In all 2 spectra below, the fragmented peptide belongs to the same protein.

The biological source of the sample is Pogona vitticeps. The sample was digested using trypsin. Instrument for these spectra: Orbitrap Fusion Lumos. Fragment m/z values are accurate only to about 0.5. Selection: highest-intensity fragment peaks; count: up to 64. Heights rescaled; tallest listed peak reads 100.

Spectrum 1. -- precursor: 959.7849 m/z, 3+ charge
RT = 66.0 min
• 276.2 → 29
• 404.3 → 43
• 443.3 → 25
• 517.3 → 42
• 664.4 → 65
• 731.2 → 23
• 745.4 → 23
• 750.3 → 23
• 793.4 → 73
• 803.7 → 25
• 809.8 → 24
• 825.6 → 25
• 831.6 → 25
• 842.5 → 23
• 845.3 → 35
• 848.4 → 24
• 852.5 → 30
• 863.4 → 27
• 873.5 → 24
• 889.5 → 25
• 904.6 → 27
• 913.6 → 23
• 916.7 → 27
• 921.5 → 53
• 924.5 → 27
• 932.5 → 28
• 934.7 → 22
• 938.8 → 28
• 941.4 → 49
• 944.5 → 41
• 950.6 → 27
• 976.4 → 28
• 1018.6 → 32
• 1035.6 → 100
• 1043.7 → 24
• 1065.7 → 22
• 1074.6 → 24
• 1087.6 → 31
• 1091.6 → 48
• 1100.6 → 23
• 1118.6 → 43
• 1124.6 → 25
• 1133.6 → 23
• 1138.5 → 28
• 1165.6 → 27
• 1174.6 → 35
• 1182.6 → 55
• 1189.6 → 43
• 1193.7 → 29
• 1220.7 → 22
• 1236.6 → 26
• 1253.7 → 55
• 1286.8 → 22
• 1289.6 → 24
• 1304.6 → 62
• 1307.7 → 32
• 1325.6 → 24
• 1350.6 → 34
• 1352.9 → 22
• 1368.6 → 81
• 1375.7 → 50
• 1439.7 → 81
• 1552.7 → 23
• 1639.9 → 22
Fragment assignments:
y2+ +TR 276.2
y3+ +Q 404.3
y4+ +L 517.3
y5+ +F 664.4
y6+ +E 793.4
y7+ +Q 921.5
y8+ +N 1035.6
y9+ +M[Oxidation] 1182.6
y10+ +A 1253.7
y11+ +D 1368.6
y12+ +A 1439.7
y13+ +L 1552.7
y14+ +S 1639.9
b8+ 750.3
b9+ +L 863.4
b10+ +L 976.4
b11+ +D 1091.6
b13+ +FS 1325.6
b17++ 848.4
y7-NH3+ 904.6
y9-NH3+ 1165.6
y10-NH3+ 1236.6
b12-H2O+ 1220.7
Proposed peptide: SAYQGAGDLLDFSLADAM[Oxidation]NQEFLQTR [near certain, 99%]

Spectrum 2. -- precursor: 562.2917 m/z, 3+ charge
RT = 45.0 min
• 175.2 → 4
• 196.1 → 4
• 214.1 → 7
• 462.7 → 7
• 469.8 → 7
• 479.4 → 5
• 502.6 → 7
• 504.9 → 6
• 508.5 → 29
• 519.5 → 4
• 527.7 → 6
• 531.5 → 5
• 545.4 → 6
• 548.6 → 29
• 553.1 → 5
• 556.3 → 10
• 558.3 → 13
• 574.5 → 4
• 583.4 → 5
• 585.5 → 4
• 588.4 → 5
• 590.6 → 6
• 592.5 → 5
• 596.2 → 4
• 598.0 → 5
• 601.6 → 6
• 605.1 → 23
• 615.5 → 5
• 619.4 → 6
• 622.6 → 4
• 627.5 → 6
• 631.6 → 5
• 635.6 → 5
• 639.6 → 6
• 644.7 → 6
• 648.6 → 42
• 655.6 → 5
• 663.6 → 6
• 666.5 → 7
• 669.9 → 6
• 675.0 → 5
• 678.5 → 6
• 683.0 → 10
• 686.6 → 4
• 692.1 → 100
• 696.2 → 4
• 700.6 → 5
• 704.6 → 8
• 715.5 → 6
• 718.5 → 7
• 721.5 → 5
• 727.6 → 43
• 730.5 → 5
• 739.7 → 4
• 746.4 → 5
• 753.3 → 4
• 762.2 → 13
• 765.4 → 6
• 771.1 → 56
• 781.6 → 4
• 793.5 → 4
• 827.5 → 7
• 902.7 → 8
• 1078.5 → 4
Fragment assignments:
y1+ +R 175.2
y5+ 666.5
y6+ +V 765.4
y8++ +SR 504.9
y9++ +S 548.6
y10++ +I 605.1
y11++ +S 648.6
y12++ +S 692.1
y13++ +A 727.6
y14++ +S 771.1
y12-H2O++ 683.0
y14-H2O++ 762.2
y14-H2O+++ 508.5
b3-H2O+ 214.1
p-H2O+++ 556.3
Proposed peptide: GSSASSISSRVYQVTR [near certain, 99%]

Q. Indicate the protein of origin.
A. Desmin (DES, A0A6J0THG0).

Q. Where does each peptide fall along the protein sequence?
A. GSSASSISSRVYQVTR (37-52), SAYQGAGDLLDFSLADAMNQEFLQTR (72-97).

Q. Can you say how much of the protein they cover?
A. The peptides include 42 of the 462 residues of the protein (9%).